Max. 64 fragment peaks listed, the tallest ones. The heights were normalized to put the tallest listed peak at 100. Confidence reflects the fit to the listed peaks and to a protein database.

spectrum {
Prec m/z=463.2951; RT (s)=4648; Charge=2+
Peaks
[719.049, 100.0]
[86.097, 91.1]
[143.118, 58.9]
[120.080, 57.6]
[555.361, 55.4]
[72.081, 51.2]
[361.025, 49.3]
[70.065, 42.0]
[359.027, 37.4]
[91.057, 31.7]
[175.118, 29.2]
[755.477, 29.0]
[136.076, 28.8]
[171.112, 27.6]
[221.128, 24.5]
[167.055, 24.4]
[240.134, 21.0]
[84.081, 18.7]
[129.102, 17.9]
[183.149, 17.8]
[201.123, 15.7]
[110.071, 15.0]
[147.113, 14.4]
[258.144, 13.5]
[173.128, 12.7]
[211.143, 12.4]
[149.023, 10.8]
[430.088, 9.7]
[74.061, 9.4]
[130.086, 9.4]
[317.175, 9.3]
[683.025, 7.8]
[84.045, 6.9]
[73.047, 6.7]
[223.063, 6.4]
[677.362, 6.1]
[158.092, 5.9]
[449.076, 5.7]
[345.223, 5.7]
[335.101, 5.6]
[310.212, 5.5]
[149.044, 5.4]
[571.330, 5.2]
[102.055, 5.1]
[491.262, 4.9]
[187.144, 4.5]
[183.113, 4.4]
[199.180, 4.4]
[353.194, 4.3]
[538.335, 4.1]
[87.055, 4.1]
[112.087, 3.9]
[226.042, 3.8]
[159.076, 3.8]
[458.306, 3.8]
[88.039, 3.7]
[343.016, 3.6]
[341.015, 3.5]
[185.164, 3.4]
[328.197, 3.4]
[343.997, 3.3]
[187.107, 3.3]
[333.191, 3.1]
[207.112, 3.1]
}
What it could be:
- AVSLPIVAR	almost certain
Intensity explained: 47%
Bonds covered: 6 of 8
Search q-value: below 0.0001
Observed mass: 924.576 Da
Residues the ladder does not order: A1-V2, V7-A8
Fragment assignments: {"70.07": "Imm-P", "72.08": "Imm-V", "86.10": "Imm-L/I", "112.09": "Imm-R-NH3", "143.12": "a2", "158.09": "y1-NH3", "171.11": "b2", "173.13": "internal SL-CO", "175.12": "y1", "183.11": "internal SL-H2O", "183.15": "internal LP-CO", "187.11": "internal VS", "201.12": "internal SL", "211.14": "internal LP", "240.13": "b3-H2O", "258.14": "b3", "310.21": "internal PIV", "328.20": "y3-NH3", "345.22": "y3", "458.31": "y4", "538.34": "y5-NH3", "555.36": "y5", "755.48": "y7"}

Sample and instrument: The biological source of the sample is Schistosoma mansoni. Sample details: material: male posterior third (back end); time: adult, 45 days after mouse infection; sex: male. Protease for the digest: trypsin.